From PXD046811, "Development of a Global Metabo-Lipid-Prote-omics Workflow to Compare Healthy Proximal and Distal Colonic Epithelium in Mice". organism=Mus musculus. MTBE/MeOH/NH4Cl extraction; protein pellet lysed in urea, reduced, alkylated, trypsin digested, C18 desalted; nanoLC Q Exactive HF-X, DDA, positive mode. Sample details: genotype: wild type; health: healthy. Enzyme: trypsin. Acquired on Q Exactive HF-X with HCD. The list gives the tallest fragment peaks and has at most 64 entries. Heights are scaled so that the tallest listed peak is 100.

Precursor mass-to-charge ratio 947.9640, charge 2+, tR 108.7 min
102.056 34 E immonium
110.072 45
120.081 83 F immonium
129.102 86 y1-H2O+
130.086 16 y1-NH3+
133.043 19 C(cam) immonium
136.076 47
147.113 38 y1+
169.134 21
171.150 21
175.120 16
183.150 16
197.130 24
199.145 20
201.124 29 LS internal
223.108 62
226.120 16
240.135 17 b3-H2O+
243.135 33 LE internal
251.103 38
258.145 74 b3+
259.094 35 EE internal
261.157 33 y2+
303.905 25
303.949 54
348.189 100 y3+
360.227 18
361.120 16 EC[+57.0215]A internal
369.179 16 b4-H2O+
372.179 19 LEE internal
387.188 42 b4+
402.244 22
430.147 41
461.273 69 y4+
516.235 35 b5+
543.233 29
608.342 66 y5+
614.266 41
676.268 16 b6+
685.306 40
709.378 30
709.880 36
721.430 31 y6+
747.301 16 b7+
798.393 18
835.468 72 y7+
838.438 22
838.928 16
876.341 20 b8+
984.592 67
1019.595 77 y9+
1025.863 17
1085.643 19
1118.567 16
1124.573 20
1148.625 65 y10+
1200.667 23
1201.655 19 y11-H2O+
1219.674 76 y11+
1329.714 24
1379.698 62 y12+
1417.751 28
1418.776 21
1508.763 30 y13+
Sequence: SGLEEC[+57.0215]AEALNLFLSNK
Confidence: firm
Modifications: carbamidomethylation on C6
Matched intensity: 59%
Bond coverage: 13 of 16
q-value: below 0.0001
Measured neutral mass: 1893.913 Da
Residues whose order the peaks leave open: S1-L3, A9-L10